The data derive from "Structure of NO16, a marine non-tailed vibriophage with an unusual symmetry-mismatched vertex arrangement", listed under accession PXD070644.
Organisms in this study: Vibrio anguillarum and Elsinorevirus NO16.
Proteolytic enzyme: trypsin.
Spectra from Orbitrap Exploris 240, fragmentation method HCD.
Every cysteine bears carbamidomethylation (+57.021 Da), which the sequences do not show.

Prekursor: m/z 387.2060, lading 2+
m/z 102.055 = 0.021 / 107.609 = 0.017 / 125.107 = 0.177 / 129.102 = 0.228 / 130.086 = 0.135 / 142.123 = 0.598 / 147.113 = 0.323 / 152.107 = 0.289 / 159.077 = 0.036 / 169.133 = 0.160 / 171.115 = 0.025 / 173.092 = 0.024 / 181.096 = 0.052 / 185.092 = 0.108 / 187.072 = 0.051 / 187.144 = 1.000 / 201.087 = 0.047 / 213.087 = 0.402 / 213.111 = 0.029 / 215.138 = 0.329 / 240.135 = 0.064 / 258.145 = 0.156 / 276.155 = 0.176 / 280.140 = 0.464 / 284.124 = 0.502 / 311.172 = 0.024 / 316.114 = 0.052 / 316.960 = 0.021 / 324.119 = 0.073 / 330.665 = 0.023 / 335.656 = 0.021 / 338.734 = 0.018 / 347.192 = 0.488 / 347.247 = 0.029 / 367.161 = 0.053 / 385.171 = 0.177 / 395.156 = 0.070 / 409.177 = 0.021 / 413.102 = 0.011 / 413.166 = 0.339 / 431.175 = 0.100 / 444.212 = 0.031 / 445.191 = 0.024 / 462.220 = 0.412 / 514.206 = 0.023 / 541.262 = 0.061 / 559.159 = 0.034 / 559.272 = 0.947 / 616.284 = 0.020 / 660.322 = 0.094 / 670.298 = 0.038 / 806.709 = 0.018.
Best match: LTPDAEK
ID confidence: 0.99
Modified residues: none
Theoretical neutral mass: 772.3967 Da
Precursor mass error: +1.0 ppm
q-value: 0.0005
Taxon: Vibrio anguillarum
Neutral mass: 772.397 Da
Interpreted peaks: 102.055 = imm(E), 129.102 = y(1)-H2O, 130.086 = y(1)-NH3, 147.113 = y(1), 159.077 = internal DA-CO, 173.092 = internal AE-CO, 185.092 = internal PD-CO, 187.072 = internal DA, 187.144 = a(2), 201.087 = internal AE, 213.087 = internal PD, 215.138 = b(2), 258.145 = y(2)-H2O, 276.155 = y(2), 280.140 = y(5)++, 284.124 = internal PDA, 316.114 = internal DAE, 330.665 = y(6)++, 347.192 = y(3), 385.171 = internal TPDA, 413.166 = internal PDAE, 444.212 = y(4)-H2O, 445.191 = y(4)-NH3, 462.220 = y(4), 541.262 = y(5)-H2O, 559.272 = y(5), 660.322 = y(6)